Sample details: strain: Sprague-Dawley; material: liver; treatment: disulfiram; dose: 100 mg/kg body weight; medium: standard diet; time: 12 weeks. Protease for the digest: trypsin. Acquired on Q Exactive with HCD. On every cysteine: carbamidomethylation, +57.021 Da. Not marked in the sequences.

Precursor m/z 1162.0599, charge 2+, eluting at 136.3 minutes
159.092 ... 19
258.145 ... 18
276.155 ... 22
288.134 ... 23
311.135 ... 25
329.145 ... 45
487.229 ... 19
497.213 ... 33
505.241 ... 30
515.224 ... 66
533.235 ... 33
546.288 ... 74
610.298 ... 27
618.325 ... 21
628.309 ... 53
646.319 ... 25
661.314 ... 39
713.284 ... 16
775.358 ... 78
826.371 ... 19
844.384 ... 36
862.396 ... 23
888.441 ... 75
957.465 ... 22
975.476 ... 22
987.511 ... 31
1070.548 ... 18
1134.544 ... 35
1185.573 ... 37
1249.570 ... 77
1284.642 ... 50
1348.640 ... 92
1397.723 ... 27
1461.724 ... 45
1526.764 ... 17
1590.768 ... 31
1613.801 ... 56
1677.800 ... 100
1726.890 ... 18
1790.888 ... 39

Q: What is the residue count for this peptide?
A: A total of 21 residues.

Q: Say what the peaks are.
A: 159.092 -> W immonium; 258.145 -> y2-H2O; 276.155 -> y2; 288.134 -> internal TW; 329.145 -> b4-H2O; 505.241 -> a5; 515.224 -> b5-H2O; 533.235 -> b5; 546.288 -> y5; 618.325 -> a6; 628.309 -> b6-H2O; 646.319 -> b6; 661.314 -> y6; 775.358 -> y7; 844.384 -> b8-H2O; 862.396 -> b8; 888.441 -> y8; 957.465 -> b9-H2O; 975.476 -> b9; 987.511 -> y9; 1070.548 -> y10-CH4SO; 1134.544 -> y10; 1185.573 -> y11-CH4SO; 1249.570 -> y11; 1284.642 -> y12-CH4SO; 1348.640 -> y12; 1397.723 -> y13-CH4SO; 1461.724 -> y13; 1526.764 -> y14-CH4SO; 1590.768 -> y14; 1613.801 -> y15-CH4SO; 1677.800 -> y15; 1726.890 -> y16-CH4SO; 1790.888 -> y16

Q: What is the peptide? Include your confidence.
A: SGTTWLSEIVDM[+15.9949]VLNDGNVEK, probability 0.99